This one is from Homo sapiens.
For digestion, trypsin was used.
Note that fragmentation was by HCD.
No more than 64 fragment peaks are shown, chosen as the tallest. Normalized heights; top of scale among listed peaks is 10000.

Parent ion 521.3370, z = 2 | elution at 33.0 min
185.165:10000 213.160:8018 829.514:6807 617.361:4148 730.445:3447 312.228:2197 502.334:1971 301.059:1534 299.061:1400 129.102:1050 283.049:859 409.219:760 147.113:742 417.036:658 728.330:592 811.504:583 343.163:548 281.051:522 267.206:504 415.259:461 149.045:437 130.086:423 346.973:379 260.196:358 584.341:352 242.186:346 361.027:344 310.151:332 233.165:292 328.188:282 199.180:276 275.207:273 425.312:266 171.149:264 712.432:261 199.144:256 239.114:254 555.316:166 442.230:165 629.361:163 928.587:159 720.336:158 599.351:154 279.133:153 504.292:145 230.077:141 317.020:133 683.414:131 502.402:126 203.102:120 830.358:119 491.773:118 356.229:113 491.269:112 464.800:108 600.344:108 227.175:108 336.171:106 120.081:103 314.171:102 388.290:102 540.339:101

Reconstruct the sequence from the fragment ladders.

In neutral form, the 2+ precursor at m/z 521.3370 has a mass of 1040.659 Da.

Starting from water plus a proton (19.018), the y series reads from the C-terminus:
y1 147.113: +128.095 = K
y2 275.207: +128.094 = K
y3 388.290: +113.083 = L/I
y4 502.334: +114.044 = N
y5 617.361: +115.027 = a gap consistent with D
y6 730.445: +113.084 = L/I
y7 829.514: +99.069 = V
y8 928.587: +99.073 = V
MH+ minus the last y ion: 113.08 = L/I

b series, read from the N-terminus, starting from a proton (1.007):
b2 213.160: +212.153 = a gap (could be L/I + V, in either order)
b3 312.228: +99.068 = V
b4 425.312: +113.084 = L/I
b5 540.339: +115.027 = a gap consistent with D

These steps get as far as LVVL[115.027 Da]NLKK, leaving the gaps open. L is written for L/I.

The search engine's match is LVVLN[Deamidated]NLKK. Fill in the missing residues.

N[Deamidated] weighs 115.027, for the gap of 115.027.
Total: 1040.659 Da calculated, 1040.659 Da from the precursor.

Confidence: secure
Assigned peaks: 129.102 y1-H2O, 130.086 y1-NH3, 147.113 y1, 171.149 internal-VV-CO, 185.165 a2, 199.144 internal-VV, 213.160 b2, 230.077 internal-N[Deamidated]N, 242.186 internal-LK, 275.207 y2, 312.228 b3, 328.188 internal-VLN[Deamidated], 343.163 internal-LN[Deamidated]N, 356.229 internal-NLK, 388.290 y3, 415.259 y7(2+), 425.312 b4, 442.230 internal-VLN[Deamidated]N, 502.334 y4, 540.339 b5, 617.361 y5, 730.445 y6, 829.514 y7, 928.587 y8